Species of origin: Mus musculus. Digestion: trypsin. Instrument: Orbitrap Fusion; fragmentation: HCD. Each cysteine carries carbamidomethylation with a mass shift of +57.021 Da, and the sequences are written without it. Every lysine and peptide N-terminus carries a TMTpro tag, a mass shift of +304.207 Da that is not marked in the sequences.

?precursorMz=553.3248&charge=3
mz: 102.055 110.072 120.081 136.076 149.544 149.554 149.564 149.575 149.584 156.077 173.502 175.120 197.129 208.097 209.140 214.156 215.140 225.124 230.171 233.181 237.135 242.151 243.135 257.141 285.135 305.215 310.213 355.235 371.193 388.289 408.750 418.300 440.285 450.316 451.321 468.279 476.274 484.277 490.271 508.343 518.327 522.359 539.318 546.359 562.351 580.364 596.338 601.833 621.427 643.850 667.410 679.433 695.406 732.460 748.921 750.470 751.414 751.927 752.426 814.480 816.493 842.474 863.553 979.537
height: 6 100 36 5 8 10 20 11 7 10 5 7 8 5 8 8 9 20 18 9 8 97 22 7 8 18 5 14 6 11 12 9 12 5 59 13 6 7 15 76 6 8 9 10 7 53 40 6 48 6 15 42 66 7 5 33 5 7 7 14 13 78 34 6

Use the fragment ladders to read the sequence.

The precursor ion at m/z 553.3248 carries charge 3+, so its neutral mass is 1656.953 Da.

Here is the y series, read from the C-terminus and starting from water plus a proton (19.018):
y1 451.321: +432.303 = K(+304.21)
y2 580.364: +129.043 = E
y3 679.433: +99.069 = V
y4 816.493: +137.060 = H
Mass difference, last y ion to MH+: 841.47 = residues not identified by this step

Take a proton (1.007) as the start and read the b series from the N-terminus:
b1 468.279: +467.272 = Y with the terminal +304.21
b2 539.318: +71.039 = A
b3 596.338: +57.020 = G
b4 695.406: +99.068 = V
b5 842.474: +147.068 = F
b6 979.537: +137.063 = H
Gap between the last b ion and the whole peptide (MH+, less water): 660.41 = residues not identified by this step

The matching sequence is YAGVFHVEK, which has a calculated mass of 1656.948 Da.

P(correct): 0.99
Peak annotations:
102.055 → imm E
110.072 → imm H
120.081 → imm F
136.076 → imm Y
209.140 → int HV-CO
237.135 → int HV
257.141 → int FH-CO
285.135 → int FH
305.215 → tag ion
408.750 → y4++
440.285 → a1+
451.321 → y1+
468.279 → b1+
490.271 → b6++
539.318 → b2+
562.351 → y2-H2O+
580.364 → y2+
596.338 → b3+
667.410 → a4+
679.433 → y3+
695.406 → b4+
814.480 → a5+
816.493 → y4+
842.474 → b5+
979.537 → b6+